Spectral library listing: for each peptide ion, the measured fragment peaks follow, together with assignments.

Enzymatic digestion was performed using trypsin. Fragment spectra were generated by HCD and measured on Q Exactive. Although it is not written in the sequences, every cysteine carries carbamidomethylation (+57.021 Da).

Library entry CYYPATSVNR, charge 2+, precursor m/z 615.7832
86.097(228)
87.056(21) <N immonium>
101.071(24)
110.072(44)
112.087(20) <R-NH3 immonium>
120.081(40)
129.066(18)
129.102(201)
130.086(27)
133.043(98) <a1>
136.076(262) <Y immonium>
141.102(41) <int PA-CO>
147.076(20)
147.113(48)
158.092(26) <y1-NH3>
159.076(21)
161.038(23)
169.097(47) <int PA>
175.072(20)
175.119(132) <y1>
188.070(18)
201.123(22)
205.097(95)
207.113(21)
212.066(19)
215.139(17)
229.093(20)
233.092(108)
240.135(18)
242.150(19)
251.085(46)
252.134(17) <int PAT-H2O>
254.150(25)
261.123(17) <int YP>
270.144(51) <int PAT>
272.136(24) <y2-NH3>
278.096(32)
279.079(79)
288.203(333)
289.161(19) <y2>
296.106(1000) <a2>
306.091(19) <b2-H2O>
324.101(393) <b2>
339.166(21)
363.698(36) <y7-H2O^2+>
372.703(92) <y7^2+>
428.213(23)
438.235(19)
454.235(22) <y8^2+>
475.263(49) <y4>
487.164(130) <b3>
527.282(19)
528.316(16)
557.304(97)
576.310(61) <y5>
647.346(71) <y6>
685.399(45)
726.387(27) <y7-H2O>
727.373(40) <y7-NH3>
744.399(695) <y7>
784.466(32)
856.402(18)
907.462(171) <y8>
942.536(22)
Confidence in the match: secure, 99%

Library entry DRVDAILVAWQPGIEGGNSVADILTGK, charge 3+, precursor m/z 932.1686
201.123(127) <y4-NH3^2+>
204.097(103)
204.113(115)
204.134(451) <y2>
209.092(109)
212.103(160)
213.086(107)
213.160(138) <int LV>
228.134(111)
229.118(133) <int DI>
231.113(155)
233.165(197)
240.170(366)
242.150(165)
243.134(160) <int IE>
249.123(102)
258.123(523) <int AW>
261.123(138)
261.158(139)
262.150(154)
268.165(167) <int PGI>
277.118(103)
283.140(122) <int QPG>
286.140(345) <int VDA>
298.118(584)
300.156(111) <int DAI>
305.182(640) <y3>
315.145(381) <int WQ>
331.130(219)
331.208(449)
337.185(105)
351.201(154)
355.159(133)
379.198(109)
397.208(441) <int PGIE>
418.266(160) <y4>
419.444(108)
486.229(164) <b4>
531.350(169) <y5>
531.914(103)
557.269(100) <b5>
670.352(744) <b6>
704.409(794)
717.414(309) <y7>
727.433(116)
780.081(112)
783.361(124)
783.434(861) <b7>
814.385(120)
882.508(750) <b8>
885.759(147)
905.490(152)
953.542(1000) <b9>
997.462(131)
1018.546(129)
1131.603(408) <y12>
1139.623(174) <b10>
1260.636(158) <y13>
1267.675(448) <b11>
1515.761(139)
1527.803(492) <y16>
1705.257(134)
1946.004(137)
2109.244(139)
Confidence in the match: secure, 99%

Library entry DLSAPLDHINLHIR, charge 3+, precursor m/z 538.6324
120.081(68)
129.102(43)
131.081(47) <int SA-CO>
136.076(64)
138.091(26)
141.102(63) <int AP-CO>
147.113(23)
156.102(38)
157.133(25)
159.076(30) <int SA>
169.097(23) <int AP>
173.128(45)
175.119(122) <y1>
183.113(80)
183.149(90) <int PL-CO>
184.097(28)
201.123(1000) <a2>
204.134(21)
211.144(40) <int PL>
219.149(40)
223.155(24) <int HI-CO>
225.098(26) <int DH-CO>
229.118(176) <b2>
247.144(22)
251.150(35) <int HI>
253.093(59) <int DH>
256.129(25) <int SAP>
288.203(37) <y2>
298.139(126) <b3-H2O>
316.150(39) <b3>
326.170(116) <int PLD>
341.182(21)
366.176(33) <int LDH>
369.177(20) <b4-H2O>
372.705(25)
404.250(17)
409.903(35)
410.237(35)
425.262(86) <y3>
435.235(38)
451.769(132) <y7^2+>
463.230(56) <int PLDH>
509.283(102) <y8^2+>
556.821(18) <y9-H2O^2+>
565.825(51) <y9^2+>
571.316(21)
576.313(23) <int PLDHI>
605.346(39) <y10-H2O^2+>
605.844(51) <y10-H2O^2+ iso1>
614.351(461) <y10^2+>
627.321(18)
644.325(26)
649.868(51) <y11^2+>
650.371(59) <y11^2+ iso1>
652.388(197) <y5>
693.384(90) <y12^2+>
698.350(23)
744.402(19)
765.471(141) <y6>
831.434(25)
902.531(128) <y7>
1017.558(99) <y8>
1130.641(35) <y9>
1227.696(18) <y10>
Confidence in the match: secure, 99%

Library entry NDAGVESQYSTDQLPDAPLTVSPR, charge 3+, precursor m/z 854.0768
183.149(70) <int LP-CO>
184.071(38)
185.092(101) <int SP>
189.087(37) <int ST>
197.128(32)
199.071(29) <int ES-H2O>
199.180(52)
201.123(34) <int TV>
202.082(37) <a2>
211.144(50) <int LP>
213.087(316) <int PD>
216.098(95) <int SQ>
217.082(51) <int ES>
227.175(29)
228.134(60) <int AGV>
230.077(170) <b2>
244.093(118) <int DQ>
255.145(41) <y2-NH3>
256.129(33)
272.171(66) <y2>
284.089(38) <b3-NH3>
284.124(274) <int PDA>
294.181(50)
301.114(129) <b3>
327.130(79) <int ESQ-H2O>
331.125(64)
341.109(61) <b4-NH3>
342.177(32) <y3-NH3>
343.161(31) <int DAGV>
345.140(78) <int ESQ>
355.161(39)
357.178(37) <int DQL>
358.135(169) <b4>
359.203(172) <y3>
376.226(35) <y7-H2O^2+>
379.161(43) <int SQY>
385.231(80) <y7^2+>
412.182(34)
420.751(35) <y8^2+>
429.210(58) <a5>
432.172(54) <int STDQ>
440.177(42) <b5-NH3>
457.204(109) <b5>
458.272(84) <y4>
467.176(43) <int YSTD>
526.790(210) <y10^2+>
559.319(183) <y5>
577.226(33)
586.247(46) <b6>
595.235(39)
672.403(99) <y6>
769.456(535) <y7>
801.334(48) <b8>
840.493(486) <y8>
947.375(38) <b9-NH3>
955.521(129) <y9>
964.401(57) <b9>
1034.565(35) <y10-H2O>
1052.476(33)
1052.573(1000) <y10>
1111.043(46)
1120.541(60)
1165.650(42) <y11>
1395.568(30) <b13>
Confidence in the match: secure, 99%

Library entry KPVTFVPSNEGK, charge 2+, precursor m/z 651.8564
101.108(110) <a1>
102.055(73) <E immonium>
110.071(99)
120.081(60) <F immonium>
129.102(684) <y1-H2O>
130.086(161) <y1-NH3>
136.076(125)
147.113(213) <y1>
165.139(90)
169.133(397) <int PV-CO>
173.128(49) <int VT-CO>
175.119(60)
183.113(66) <int VT-H2O>
186.124(98) <y2-H2O>
187.108(41) <y2-NH3>
187.144(38)
197.128(277) <int PV>
200.139(62)
201.123(84) <int VT>
204.134(408) <y2>
208.144(51) <b2-H2O>
209.128(106) <b2-NH3>
215.139(45)
226.155(230) <b2>
244.092(37) <int NE>
249.123(75) <int TF>
254.149(52)
280.166(63) <int PVT-H2O>
290.186(125)
298.176(162) <int PVT>
299.135(63) <int PSN>
307.212(333) <b3-H2O>
308.197(72) <b3-NH3>
315.166(125) <y3-H2O>
325.223(178) <b3>
330.181(43) <int VTF-H2O>
333.176(74) <y3>
348.191(47) <int VTF>
408.260(51) <b4-H2O>
417.249(41)
426.271(74) <b4>
427.234(64)
428.177(169) <int PSNE>
445.244(142) <int PVTF>
447.219(79) <y4>
503.209(45)
534.252(69) <y5>
544.312(94) <int PVTFV>
573.339(77) <b5>
578.803(45) <b11^2+>
587.810(45) <y11^2+>
613.294(123) <y6-H2O>
614.276(83) <y6-NH3>
631.304(1000) <y6>
642.850(149) <precursor-H2O^2+>
643.349(238)
654.396(54) <b6-H2O>
672.407(257) <b6>
730.373(188) <y7>
877.441(129) <y8>
978.488(296) <y9>
1077.557(105) <y10>
1099.578(39) <b10>
1174.609(150) <y11>
Confidence in the match: secure, 99%